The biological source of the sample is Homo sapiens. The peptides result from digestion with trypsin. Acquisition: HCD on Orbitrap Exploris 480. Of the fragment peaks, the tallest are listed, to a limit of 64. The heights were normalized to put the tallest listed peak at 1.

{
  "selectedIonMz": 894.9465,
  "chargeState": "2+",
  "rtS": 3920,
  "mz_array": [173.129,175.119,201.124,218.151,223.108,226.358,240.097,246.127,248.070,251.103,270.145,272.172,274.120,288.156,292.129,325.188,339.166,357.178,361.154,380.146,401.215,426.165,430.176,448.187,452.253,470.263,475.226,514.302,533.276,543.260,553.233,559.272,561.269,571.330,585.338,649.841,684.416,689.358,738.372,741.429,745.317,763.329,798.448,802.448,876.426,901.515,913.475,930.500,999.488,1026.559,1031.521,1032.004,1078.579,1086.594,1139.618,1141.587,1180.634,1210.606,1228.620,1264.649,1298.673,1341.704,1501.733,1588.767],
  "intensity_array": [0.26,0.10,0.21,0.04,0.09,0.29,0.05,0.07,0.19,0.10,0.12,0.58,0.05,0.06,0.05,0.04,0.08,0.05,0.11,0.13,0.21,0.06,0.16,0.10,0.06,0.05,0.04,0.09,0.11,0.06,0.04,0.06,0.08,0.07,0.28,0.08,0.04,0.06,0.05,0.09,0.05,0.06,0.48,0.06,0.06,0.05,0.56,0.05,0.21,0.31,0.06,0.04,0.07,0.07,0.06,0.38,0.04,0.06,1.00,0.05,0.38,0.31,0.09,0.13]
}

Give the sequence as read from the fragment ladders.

A precursor at m/z 894.9465 with charge 2+ means a neutral mass of 1787.878 Da.

y ladder, starting at 19.018 for water plus a proton, read from the C-terminus:
y1 175.119: +156.101 = R
y2 272.172: +97.053 = P
y3 401.215: +129.043 = E
y4 514.302: +113.087 = L/I
y5 585.338: +71.036 = A
y? 741.429: +156.091 = possibly R, or G + V (order not shown)
y? 798.448: +57.019 = G
y? 913.475: +115.027 = D
y? 1026.559: +113.084 = L/I
y? 1141.587: +115.028 = D
y? 1228.620: +87.033 = S
y? 1341.704: +113.084 = L/I
y? 1501.733: +160.029 = C(+57.02)
y? 1588.767: +87.034 = S
Gap between the last y ion and the whole peptide (MH+): 200.12 = possibly L/I + S, or T + V (order not shown)

Series: b; read from: N-terminus; start: a proton (1.007):
b2 201.124: +200.117 = possibly L/I + S, or T + V (order not shown)
b3 288.156: +87.032 = S
b4 448.187: +160.031 = C(+57.02)
b5 561.269: +113.082 = L/I
b7 763.329: +202.060 = possibly A + M, or D + S (order not shown)

Reading, N- to C-terminus: [200.117 Da]SC[Carbamidomethyl]LSDLDG[156.091 Da]ALEPR (unresolved stretches are given as masses). Any L could be I.

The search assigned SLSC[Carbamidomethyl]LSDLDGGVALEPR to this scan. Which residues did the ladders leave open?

Gap 200.117 -> SL (200.116)
Gap 156.091 -> GV (156.090)
The whole peptide comes to 1787.872 Da, against 1787.878 measured.

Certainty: almost certain, 99%
Fragment matches:
- a(2), 173.129
- y(1), 175.119
- b(2), 201.124
- int(C[Carbamidomethyl]L-CO), 246.127
- int(SC[Carbamidomethyl]), 248.070
- b(3)-H2O, 270.145
- y(2), 272.172
- int(C[Carbamidomethyl]L), 274.120
- b(3), 288.156
- int(LSC[Carbamidomethyl]), 361.154
- y(3), 401.215
- b(4)-H2O, 430.176
- b(4), 448.187
- y(4), 514.302
- a(5), 533.276
- b(5)-H2O, 543.260
- b(5), 561.269
- y(5), 585.338
- y(7), 741.429
- b(7)-H2O, 745.317
- b(7), 763.329
- y(8), 798.448
- y(9), 913.475
- y(10), 1026.559
- y(11), 1141.587
- y(12)-H2O, 1210.606
- y(12), 1228.620
- y(13), 1341.704
- y(14), 1501.733
- y(15), 1588.767